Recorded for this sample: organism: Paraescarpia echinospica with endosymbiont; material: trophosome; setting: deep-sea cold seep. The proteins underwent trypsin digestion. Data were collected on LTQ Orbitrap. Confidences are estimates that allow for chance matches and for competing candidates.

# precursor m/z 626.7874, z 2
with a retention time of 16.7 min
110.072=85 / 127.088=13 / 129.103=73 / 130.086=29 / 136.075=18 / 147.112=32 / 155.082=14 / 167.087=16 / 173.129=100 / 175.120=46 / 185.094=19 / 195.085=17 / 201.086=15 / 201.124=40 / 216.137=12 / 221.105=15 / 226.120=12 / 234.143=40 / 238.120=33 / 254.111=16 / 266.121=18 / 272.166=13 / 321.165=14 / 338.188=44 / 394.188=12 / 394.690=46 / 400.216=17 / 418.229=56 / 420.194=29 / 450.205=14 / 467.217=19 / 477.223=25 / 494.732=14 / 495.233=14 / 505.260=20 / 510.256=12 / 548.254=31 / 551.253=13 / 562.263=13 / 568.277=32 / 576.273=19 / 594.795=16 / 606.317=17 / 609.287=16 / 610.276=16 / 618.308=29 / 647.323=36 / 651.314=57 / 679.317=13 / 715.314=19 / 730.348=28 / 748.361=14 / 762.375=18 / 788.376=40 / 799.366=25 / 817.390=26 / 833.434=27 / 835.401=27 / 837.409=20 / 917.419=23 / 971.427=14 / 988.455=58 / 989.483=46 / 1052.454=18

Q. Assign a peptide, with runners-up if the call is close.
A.
1. SIAEHM[Oxidation]TEYR [99%]

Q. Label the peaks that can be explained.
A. immonium H = 110.07 | immonium Y = 136.08 | a2 = 173.13 | y1 = 175.12 | b2 = 201.12 | b3 = 272.17 | y2 = 338.19 | y3-17 = 450.21 | y4-17 = 551.25 | y4 = 568.28 | p-64^2 = 594.80 | y5-64 = 651.31 | y5 = 715.31 | y6-64 = 788.38 | y7-64 = 917.42 | y8-64 = 988.46 | y8 = 1052.45

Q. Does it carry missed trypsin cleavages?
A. Count: 0.

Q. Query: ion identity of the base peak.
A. The m/z 173.129 peak is a2, meaning the first 2 residues (SI), charge 1+, minus CO.

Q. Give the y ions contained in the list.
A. y1, y2, y4, y5 and y8.

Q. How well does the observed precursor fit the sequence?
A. The theoretical m/z is 626.7850, which gives an error of +3.9 ppm.